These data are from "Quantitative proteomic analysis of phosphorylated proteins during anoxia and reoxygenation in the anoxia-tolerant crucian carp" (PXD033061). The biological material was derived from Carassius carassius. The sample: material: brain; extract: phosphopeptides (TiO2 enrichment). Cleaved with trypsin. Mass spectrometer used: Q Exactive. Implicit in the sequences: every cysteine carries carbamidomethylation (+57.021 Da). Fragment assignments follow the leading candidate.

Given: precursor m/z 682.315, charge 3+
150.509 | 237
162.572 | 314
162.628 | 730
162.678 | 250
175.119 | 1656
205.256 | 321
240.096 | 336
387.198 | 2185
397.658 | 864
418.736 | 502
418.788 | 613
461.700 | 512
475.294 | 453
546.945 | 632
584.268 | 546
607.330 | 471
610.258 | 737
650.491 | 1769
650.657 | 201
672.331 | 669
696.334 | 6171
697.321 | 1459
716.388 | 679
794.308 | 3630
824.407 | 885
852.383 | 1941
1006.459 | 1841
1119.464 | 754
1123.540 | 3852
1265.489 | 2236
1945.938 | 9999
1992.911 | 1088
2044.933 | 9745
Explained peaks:
- 175.119: y1 +R
- 387.198: y3 +PD
- 794.308: y6 +PET(+79.97)
- 397.658: y6^2+
- 461.700: y7^2+ +K
- 610.258: b7
- 852.383: b9 +EI
- 1123.540: b12 +TAV
- 696.334: y6-H3PO4
- 1006.459: b11-H2O
- 2044.933: precursor
Likeliest peptide: AGDGTHAEITAVKPET(+79.97)PDR
Confidence: 0.90
Mods: phosphorylation on T16 | Elemental formula: C82H134N25O34P | Protein: Protein deacetylase HDAC6 (LOC113081328, A0A6P6NLZ1)